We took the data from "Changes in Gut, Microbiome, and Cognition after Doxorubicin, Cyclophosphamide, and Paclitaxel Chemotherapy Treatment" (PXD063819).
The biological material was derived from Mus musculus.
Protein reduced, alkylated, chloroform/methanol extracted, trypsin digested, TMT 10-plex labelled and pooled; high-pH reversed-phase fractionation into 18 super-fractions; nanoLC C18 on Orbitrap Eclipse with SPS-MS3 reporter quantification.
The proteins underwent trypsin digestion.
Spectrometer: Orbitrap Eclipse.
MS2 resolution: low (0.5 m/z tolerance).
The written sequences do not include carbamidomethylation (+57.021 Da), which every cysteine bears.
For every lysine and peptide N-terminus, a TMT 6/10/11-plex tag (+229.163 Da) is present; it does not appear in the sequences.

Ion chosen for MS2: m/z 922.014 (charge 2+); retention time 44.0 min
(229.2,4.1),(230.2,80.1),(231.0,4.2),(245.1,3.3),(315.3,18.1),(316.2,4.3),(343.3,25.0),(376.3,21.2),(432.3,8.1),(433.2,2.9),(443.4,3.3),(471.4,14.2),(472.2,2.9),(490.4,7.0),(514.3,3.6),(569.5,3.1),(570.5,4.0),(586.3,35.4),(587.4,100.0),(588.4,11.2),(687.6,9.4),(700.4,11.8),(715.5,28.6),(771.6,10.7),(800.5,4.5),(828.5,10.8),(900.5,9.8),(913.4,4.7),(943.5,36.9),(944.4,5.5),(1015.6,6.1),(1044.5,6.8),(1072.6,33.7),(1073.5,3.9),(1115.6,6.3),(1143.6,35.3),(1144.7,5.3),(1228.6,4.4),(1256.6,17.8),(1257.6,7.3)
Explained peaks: {"315.3": "a1+", "343.3": "b1+", "376.3": "y1+", "443.4": "a2+", "471.4": "b2+", "490.4": "y2+", "570.5": "y3-NH3+", "586.3": "b3+", "587.4": "y3+", "588.4": "y3+ isotope", "700.4": "y4+", "715.5": "b4+", "771.6": "y5+", "800.5": "a5+", "828.5": "b5+", "900.5": "y6+", "943.5": "b6+", "944.4": "b6+ isotope", "1015.6": "y7+", "1044.5": "a7+", "1072.6": "b7+", "1073.5": "b7+ isotope", "1115.6": "a8+", "1143.6": "b8+", "1144.7": "b8+ isotope", "1228.6": "a9+", "1256.6": "b9+", "1257.6": "b9+ isotope"}
First choice: LQDEIDEALPNK
Reliability: 99%
Modifications: only the fixed ones; Matched intensity: 79%; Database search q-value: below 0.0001; From protein: Cytochrome P450 3A11 (Cyp3a11, Q64459); Residues: 332-343; Species: Mus musculus; Precursor neutral mass: 1842.013 Da